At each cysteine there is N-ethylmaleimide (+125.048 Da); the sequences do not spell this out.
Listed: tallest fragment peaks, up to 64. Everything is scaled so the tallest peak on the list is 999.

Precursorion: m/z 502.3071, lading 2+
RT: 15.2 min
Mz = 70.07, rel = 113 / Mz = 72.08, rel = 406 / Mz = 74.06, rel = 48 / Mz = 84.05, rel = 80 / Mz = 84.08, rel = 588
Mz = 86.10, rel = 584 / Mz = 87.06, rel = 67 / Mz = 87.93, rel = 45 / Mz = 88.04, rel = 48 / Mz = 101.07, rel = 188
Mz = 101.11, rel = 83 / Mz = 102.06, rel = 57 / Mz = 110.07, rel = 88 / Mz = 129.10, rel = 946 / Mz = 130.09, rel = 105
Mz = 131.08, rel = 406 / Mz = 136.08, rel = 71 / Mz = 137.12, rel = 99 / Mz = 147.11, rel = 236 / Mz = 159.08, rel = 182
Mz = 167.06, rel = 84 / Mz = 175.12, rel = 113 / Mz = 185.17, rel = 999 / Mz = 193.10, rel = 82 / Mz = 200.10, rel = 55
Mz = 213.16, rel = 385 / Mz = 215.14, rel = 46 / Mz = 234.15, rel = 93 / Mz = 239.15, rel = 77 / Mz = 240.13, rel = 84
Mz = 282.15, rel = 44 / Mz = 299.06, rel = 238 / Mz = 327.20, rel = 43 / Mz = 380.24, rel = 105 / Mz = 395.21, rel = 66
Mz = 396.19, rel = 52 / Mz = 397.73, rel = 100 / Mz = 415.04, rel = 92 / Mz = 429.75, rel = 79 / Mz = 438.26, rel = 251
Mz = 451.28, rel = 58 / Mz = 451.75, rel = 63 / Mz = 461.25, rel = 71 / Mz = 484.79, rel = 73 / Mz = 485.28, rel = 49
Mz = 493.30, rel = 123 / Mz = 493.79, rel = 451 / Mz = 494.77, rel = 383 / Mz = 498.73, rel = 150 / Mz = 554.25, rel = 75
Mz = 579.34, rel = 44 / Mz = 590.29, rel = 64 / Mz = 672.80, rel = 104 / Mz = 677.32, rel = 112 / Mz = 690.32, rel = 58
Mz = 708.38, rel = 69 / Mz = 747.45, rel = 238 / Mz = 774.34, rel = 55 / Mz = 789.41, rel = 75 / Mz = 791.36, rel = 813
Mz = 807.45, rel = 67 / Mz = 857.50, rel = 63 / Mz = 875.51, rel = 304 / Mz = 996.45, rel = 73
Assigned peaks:
ion	m/z
y1 +K	147.11
y2 +S	234.15
y6	747.45
y7 +Q	875.51
y7++	438.26
b7	857.50
y1-H2O	129.10
y1-NH3	130.09
y7-NH3++	429.75
b2-H2O	239.15
b2-NH3	240.13
a1	101.11
precursor-H2O++	493.30
precursor-NH3++	493.79
imm P	70.07
imm Q-NH3	84.05
imm K-NH3	84.08
imm L/I	86.10
imm Q	101.07
Possible peptides:
  KQFRPLSK - 0.98
Formula: C46H78N14O11
Calculated monoisotopic mass: 1002.5974 Da
Bond coverage: 4 of 7
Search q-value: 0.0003
From protein: AT21416p (Past1, Q8T8W3)
Location: 123-130
Protein's organism: Drosophila melanogaster

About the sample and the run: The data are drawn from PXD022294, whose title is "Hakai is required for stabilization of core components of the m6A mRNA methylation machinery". Source species: Drosophila melanogaster. Conditions of this sample: strain: S2R+; material: cells; silac mix: Hakai knockdown (heavy) vs lacZ control knockdown (light), forward. Protein cleavage by trypsin. MS/MS on Q Exactive Plus, fragmentation by HCD.